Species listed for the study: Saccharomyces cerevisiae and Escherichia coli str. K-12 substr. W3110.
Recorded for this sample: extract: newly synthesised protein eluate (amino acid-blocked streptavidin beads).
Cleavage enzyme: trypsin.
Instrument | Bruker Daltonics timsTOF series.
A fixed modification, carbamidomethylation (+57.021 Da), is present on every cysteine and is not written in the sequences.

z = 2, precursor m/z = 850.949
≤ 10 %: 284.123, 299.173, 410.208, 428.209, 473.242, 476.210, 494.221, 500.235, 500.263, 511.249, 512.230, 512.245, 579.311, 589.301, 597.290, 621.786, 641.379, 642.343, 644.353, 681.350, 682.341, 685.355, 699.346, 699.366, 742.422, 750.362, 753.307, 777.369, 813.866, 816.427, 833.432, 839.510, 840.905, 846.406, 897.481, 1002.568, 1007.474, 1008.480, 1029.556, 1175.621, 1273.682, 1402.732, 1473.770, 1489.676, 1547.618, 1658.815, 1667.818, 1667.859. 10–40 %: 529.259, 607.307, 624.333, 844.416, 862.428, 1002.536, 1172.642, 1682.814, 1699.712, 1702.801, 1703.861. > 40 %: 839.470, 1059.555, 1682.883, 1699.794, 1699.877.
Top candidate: QVAETIGYPTPNLAAR - 99%
PTMs: none | Molecular formula: C75H121N21O24 | Explained intensity: 50% | Bonds covered: 9 of 15 | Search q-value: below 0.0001 | Source protein: Spermidine/putrescine-binding periplasmic protein (potD, P0AFK9) | Order taken from the database: Q1-V2, P11-R16
Explained peaks: 299.173 b(3), 410.208 b(4)-H2O, 428.209 b(4), 511.249 b(5)-H2O, 512.230 b(5)-NH3, 529.259 b(5), 624.333 b(6)-H2O, 641.379 y(6), 642.343 b(6), 681.350 b(7)-H2O, 682.341 b(7)-NH3, 699.366 b(7), 742.422 y(7), 839.470 y(8), 844.416 b(8)-H2O, 862.428 b(8), 1002.536 y(9), 1059.555 y(10), 1172.642 y(11), 1273.682 y(12), 1402.732 y(13), 1473.770 y(14)